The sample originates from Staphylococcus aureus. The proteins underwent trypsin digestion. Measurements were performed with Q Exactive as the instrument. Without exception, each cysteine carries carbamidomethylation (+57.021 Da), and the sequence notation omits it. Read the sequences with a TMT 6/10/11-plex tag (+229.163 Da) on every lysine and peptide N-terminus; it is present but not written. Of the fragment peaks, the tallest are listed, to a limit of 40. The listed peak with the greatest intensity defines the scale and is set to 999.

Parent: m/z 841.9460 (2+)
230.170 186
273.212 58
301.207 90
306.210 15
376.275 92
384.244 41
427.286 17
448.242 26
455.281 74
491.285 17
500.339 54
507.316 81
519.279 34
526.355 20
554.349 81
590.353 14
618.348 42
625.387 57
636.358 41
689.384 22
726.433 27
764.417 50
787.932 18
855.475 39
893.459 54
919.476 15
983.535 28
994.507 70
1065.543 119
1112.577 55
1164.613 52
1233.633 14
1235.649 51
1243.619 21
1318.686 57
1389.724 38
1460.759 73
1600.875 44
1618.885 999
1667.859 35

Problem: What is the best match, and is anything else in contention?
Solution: AM(+15.99)AVATEQEMK
Probability correct: 99%

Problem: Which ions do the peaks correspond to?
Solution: whole tag 230.170, a1 273.212, b1 301.207, y1 376.275, b2-CH4SO 384.244, b2 448.242, b3-CH4SO 455.281, a3 491.285, y2 507.316, b3 519.279, b4-CH4SO 554.349, a4 590.353, b4 618.348, b5-CH4SO 625.387, y3 636.358, b5 689.384, b6-CH4SO 726.433, y4 764.417, b7-CH4SO 855.475, y5 893.459, b7 919.476, b8-CH4SO 983.535, y6 994.507, y7 1065.543, b9-CH4SO 1112.577, y8 1164.613, y9 1235.649, b10-CH4SO 1243.619, y10-CH4SO 1318.686

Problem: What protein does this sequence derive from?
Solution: Flotillin-like protein FloA (floA, Q99TS3), residues 254 to 264.

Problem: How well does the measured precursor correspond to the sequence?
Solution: m/z (calc) = 841.9465; error = -0.6 ppm.